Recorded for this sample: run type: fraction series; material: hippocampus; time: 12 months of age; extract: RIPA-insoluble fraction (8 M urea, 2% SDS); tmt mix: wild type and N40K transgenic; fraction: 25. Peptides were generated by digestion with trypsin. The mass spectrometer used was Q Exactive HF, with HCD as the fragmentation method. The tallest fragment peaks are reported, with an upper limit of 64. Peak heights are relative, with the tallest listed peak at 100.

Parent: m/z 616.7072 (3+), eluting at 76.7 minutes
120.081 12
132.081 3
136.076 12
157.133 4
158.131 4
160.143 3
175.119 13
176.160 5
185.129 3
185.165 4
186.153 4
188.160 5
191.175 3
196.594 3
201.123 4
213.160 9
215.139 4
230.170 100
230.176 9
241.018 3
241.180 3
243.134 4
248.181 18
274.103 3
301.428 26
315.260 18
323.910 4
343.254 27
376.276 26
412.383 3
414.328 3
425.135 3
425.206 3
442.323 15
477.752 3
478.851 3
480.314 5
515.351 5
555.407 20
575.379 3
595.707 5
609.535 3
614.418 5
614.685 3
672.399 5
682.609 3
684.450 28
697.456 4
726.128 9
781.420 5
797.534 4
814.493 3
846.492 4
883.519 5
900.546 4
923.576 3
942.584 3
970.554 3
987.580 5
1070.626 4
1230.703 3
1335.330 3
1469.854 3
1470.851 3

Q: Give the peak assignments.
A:
ion	m/z
y1 +K(tmt)	376.276
b1 +(tmt)-L	343.254
b2 +V	442.323
b3 +L	555.407
b4 +E	684.450
b5 +L	797.534
b8 +SGE	1070.626
y2-NH3	515.351
y3-NH3	614.418
y6-CH4SO	900.546
y7-CH4SO	987.580
b7-H2O	923.576
a1	315.260
a2	414.328
internal-SGE	274.103
intact tag	230.170

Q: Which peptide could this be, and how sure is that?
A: (tmt)-LVLELSGEM(ox)VRK(tmt)
Probability correct: 0.99

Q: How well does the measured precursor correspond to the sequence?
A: Using the theoretical m/z of 616.7058, one obtains an error of +2.3 ppm.